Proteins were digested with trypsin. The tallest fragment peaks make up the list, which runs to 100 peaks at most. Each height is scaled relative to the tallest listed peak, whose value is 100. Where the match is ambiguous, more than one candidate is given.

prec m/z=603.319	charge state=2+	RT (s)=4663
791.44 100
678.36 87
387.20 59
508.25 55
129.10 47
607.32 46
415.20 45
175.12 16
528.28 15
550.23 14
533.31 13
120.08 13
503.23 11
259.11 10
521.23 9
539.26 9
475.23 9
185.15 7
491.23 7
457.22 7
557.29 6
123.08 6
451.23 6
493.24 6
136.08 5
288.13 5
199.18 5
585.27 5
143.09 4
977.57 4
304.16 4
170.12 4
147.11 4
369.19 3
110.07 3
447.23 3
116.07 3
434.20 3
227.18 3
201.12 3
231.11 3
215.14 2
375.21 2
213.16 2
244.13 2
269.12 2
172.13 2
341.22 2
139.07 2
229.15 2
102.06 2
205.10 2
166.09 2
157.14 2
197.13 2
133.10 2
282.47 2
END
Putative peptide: [Gln->pyro-Glu]-QFGVLAVGFER - 0.99
PTMs: cyclisation to pyroglutamate on the N-terminus
Chemical formula: C57H84N14O15
Calculated mass: 1204.6241 Da
Bonds covered: 8 of 10
Neutral mass: 1204.623 Da
Annotated peaks:
- 175.12: y1
- 304.16: y2
- 451.23: y3
- 508.25: y4
- 607.32: y5
- 678.36: y6
- 791.44: y7
- 259.11: b2
- 415.20: b4
- 528.28: b5
- 434.20: y3-NH3
- 491.23: y4-NH3
- 231.11: a2
- 288.13: a3
- 387.20: a4
- 205.10: internal FG
- 213.16: internal VL
- 102.06: immonium E
- 120.08: immonium F